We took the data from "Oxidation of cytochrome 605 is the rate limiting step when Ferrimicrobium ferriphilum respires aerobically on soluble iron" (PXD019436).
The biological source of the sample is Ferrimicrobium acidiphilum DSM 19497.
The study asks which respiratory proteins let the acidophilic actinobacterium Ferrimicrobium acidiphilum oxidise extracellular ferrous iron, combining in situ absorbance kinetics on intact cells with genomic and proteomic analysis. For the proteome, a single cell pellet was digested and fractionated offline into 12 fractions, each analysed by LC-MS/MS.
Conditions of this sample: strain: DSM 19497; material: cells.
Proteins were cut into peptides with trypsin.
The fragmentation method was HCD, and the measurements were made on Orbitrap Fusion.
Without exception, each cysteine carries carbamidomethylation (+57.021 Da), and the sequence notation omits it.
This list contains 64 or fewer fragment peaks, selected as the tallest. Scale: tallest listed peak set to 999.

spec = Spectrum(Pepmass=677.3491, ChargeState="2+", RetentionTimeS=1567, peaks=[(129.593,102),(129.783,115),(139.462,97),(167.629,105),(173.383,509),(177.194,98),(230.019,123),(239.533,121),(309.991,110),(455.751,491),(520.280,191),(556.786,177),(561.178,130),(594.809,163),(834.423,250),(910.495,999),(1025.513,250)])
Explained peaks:
520.280  y5
910.495  y8 +PHR
455.751  y8 2+
1025.513  y9 +D
556.786  y10 2+ +S
834.423  b8
594.809  b12 2+
Best match: AGLSDPHRPIGSF - 90%
Modified residues: none | Elemental formula: C60H92N18O18 | Calculated mass: 1352.6837 Da | Precursor mass error: -0.0 ppm | Matched intensity: 63% | Bond coverage: 5 of 12 | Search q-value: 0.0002 | Source protein: Chaperone protein ClpB (clpB, A0A0D8FVV8) | Stretches of unproven order: A1-L3, P6-R8, P9-S12